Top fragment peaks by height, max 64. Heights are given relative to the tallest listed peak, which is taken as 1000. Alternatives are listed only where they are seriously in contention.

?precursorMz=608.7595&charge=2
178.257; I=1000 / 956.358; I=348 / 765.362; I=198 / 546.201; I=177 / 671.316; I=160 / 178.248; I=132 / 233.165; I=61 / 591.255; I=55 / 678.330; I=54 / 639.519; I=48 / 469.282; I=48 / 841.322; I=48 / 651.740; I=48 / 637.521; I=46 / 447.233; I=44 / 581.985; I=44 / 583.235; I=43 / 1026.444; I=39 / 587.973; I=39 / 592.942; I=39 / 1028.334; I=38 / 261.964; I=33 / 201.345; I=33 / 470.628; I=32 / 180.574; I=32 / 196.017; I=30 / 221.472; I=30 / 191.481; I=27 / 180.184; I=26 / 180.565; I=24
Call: LFDSAHPEEGD
Chance of being right: 0.90
Mods: none | Molecular formula: C52H73N13O21 | Monoisotopic mass: 1215.5044 Da | Precursor mass error: +0.0 ppm | Bond coverage: 4 of 10 | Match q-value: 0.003
Peak labels:
  546.20 y(5)
  841.32 y(8) +SAH
  956.36 y(9) +D
  671.32 b(6)
  1026.44 b(9) +PEE
  233.17 a(2)

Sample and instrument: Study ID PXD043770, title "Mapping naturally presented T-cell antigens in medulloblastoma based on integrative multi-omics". The biological material was derived from Homo sapiens. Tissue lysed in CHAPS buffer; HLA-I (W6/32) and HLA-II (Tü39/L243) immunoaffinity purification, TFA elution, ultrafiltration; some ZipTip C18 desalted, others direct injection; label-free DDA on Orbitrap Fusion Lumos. Recorded for this sample: material: brain tumor tissue; clinical group: medulloblastoma; extract: HLA class I immunoprecipitation (W6/32). Peptides analyzed as is, no protease digest. Measured on Orbitrap Fusion Lumos (CID).